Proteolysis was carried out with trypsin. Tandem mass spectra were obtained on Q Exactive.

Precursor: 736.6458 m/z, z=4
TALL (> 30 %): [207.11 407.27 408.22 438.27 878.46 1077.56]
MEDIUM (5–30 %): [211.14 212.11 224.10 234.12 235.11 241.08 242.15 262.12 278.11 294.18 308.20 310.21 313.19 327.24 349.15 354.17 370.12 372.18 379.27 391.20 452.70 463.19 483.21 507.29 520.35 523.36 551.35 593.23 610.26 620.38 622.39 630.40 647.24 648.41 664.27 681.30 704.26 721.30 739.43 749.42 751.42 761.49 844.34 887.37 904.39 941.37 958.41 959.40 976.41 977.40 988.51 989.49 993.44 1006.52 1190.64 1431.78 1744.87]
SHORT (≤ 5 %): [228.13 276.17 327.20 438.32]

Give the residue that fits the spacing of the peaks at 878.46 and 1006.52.
Gap of 128.06 observed, consistent with residue mass 128.06 for glutamine (Q).

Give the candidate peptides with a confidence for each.
AYNFNAGPSALPLPVLQLAQEELVNFK 99%

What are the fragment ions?
| m/z | ion |
|---|---|
| 207.11 | a2 |
| 211.14 | int(LP) |
| 234.12 | int(NF-CO) |
| 235.11 | b2 |
| 242.15 | int(LQ) |
| 262.12 | int(NF) |
| 276.17 | y2-H2O |
| 278.11 | int(YN) |
| 294.18 | y2 |
| 308.20 | int(PLP) |
| 310.21 | int(LPV) |
| 313.19 | int(QLA) |
| 327.20 | int(LVN) |
| 349.15 | b3 |
| 391.20 | y3-NH3 |
| 407.27 | int(PLPV) |
| 408.22 | y3 |
| 438.27 | int(PVLQ) |
| 507.29 | y4 |
| 520.35 | int(PLPVL) |
| 551.35 | int(PVLQL) |
| 593.23 | b5-NH3 |
| 610.26 | b5 |
| 620.38 | y5 |
| 622.39 | int(PVLQLA) |
| 648.41 | int(PLPVLQ) |
| 664.27 | b6-NH3 |
| 681.30 | b6 |
| 721.30 | b7-NH3 |
| 749.42 | y6 |
| 878.46 | y7 |
| 904.39 | b9-H2O |
| 976.41 | b10-NH3 |
| 988.51 | y8-H2O |
| 989.49 | y8-NH3 |
| 993.44 | b10 |
| 1006.52 | y8 |
| 1077.56 | y9 |
| 1190.64 | y10 |
| 1431.78 | y12 |

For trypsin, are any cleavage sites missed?
No, none.

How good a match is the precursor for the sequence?
With a calculated m/z of 736.6458, the error comes to 0.0 ppm.

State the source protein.
Phosphoserine aminotransferase (serC, A0A0B6AZ96), residues 7 to 33.